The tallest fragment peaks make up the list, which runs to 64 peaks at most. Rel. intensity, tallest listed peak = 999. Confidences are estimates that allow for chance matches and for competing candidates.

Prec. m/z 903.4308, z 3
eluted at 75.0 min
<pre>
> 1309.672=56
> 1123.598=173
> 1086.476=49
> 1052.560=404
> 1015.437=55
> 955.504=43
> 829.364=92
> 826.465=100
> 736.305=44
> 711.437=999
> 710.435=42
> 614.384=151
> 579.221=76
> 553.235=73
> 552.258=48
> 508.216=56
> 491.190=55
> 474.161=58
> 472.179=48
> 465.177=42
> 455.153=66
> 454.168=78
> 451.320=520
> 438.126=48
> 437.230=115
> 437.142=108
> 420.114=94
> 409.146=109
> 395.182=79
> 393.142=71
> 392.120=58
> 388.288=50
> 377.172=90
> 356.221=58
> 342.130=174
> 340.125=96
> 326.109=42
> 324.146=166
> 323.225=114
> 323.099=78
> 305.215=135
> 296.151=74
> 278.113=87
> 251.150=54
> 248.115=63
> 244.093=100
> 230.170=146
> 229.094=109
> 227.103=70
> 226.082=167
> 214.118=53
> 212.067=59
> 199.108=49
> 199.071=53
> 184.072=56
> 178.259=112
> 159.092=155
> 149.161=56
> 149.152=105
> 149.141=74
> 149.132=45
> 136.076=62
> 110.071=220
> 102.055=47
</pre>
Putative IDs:
- ENNNVNYDWIHWAPEDPYK[TMTpro], almost certain
Mods: a TMTpro tag on K19
Formula: C118[13C]7H171N29[15N]2O37
Precursor mass error: +2.9 ppm
Measured neutral mass: 2707.271 Da
Residues whose order the peaks leave open: E1-N2, V5-H11
Peak identities: a1 at 102.055, imm. H at 110.071, imm. Y at 136.076, imm. W at 159.092, internal PE-CO at 199.108, internal NV at 214.118, b2-H2O at 226.082, internal PE at 227.103, internal NN at 229.094, b2 at 244.093, internal IH at 251.150, internal NY at 278.113, internal HW-CO at 296.151, intact tag at 305.215, internal HW at 324.146, b3-H2O at 340.125, internal PED at 342.130, y3^2 at 356.221, internal NYD at 393.142, internal HWA at 395.182, internal WIH at 437.230, y1 at 451.320, b4-H2O at 454.168, b4-NH3 at 455.153, internal YDW at 465.177, b4 at 472.179, internal DWIH at 552.258, b5-H2O at 553.235, internal NYDW at 579.221, y2 at 614.384, y3 at 711.437, y4 at 826.465, y5 at 955.504, y6 at 1052.560, y7 at 1123.598, y8 at 1309.672

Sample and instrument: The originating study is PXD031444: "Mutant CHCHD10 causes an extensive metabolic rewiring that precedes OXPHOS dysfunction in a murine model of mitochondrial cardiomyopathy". The sample originates from Mus musculus. Recorded for this sample: material: heart. Digestion protease: trypsin. Instrument: Orbitrap Fusion Lumos; fragmentation: HCD.